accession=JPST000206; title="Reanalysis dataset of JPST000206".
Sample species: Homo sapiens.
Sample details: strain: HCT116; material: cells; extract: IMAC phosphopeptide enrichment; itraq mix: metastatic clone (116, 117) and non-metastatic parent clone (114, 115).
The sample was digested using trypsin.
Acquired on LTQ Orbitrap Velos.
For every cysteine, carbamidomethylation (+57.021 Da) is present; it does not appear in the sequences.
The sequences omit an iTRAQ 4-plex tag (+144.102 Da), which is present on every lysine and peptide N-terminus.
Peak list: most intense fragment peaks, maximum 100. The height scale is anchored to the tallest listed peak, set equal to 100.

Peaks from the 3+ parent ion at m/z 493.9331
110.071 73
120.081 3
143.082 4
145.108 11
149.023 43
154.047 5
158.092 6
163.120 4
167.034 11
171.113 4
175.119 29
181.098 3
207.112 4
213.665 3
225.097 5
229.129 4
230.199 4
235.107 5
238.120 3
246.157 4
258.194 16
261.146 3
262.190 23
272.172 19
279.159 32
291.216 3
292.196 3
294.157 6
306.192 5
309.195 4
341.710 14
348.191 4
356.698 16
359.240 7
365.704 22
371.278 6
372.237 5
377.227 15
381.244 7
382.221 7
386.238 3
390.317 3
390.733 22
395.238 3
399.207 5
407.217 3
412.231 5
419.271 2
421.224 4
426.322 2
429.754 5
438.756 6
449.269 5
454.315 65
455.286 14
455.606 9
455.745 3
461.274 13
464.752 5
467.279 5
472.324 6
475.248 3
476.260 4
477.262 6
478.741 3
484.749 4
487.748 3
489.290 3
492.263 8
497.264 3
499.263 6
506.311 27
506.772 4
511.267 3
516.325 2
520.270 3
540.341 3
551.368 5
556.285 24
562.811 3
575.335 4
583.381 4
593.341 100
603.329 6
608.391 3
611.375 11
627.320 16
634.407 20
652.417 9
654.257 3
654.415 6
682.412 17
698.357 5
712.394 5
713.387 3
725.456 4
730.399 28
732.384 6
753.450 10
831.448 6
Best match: LLT[Phospho]PTHSFLAR
How sure: confident, 99%
Other candidates: none
Molecular formula: C62[13C]3H107N17[15N]O19P
Calculated monoisotopic mass: 1478.7769 Da
Precursor mass error: +0.4 ppm
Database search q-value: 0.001
From protein: Ensconsin (MAP7, Q14244)
Protein positions: 229-239
Precursor neutral mass: 1478.777 Da
Ion assignments: y1+ at 175.12 | y2+ at 246.16 | y3+ at 359.24 | y4+ at 506.31 | y5+ at 593.34 | y6+ at 730.40 | y6++ at 365.70 | y7+ at 831.45 | y8++ at 464.75 | b1+ at 258.19 | b2+ at 371.28 | b7++ at 487.75 | y1-NH3+ at 158.09 | y2-NH3+ at 229.13 | y5-H2O+ at 575.34 | y6-H2O+ at 712.39 | y6-H2O++ at 356.70 | y8-H2O++ at 455.75 | y10-H3PO4++ at 562.81 | b3-H3PO4+ at 454.32 | b4-H3PO4+ at 551.37 | b5-H3PO4+ at 652.42 | b5-H2O+ at 732.38 | b6-H3PO4++ at 395.24 | b7-H3PO4++ at 438.76 | b7-H2O++ at 478.74 | a1+ at 230.20 | precursor-H3PO4+++ at 461.27 | internal-SF-CO at 207.11 | internal-HS at 225.10 | internal-SF at 235.11 | internal-SFL at 348.19 | immonium H at 110.07 | immonium F at 120.08 | whole tag at 145.11 | y6-H2O+ isotope at 713.39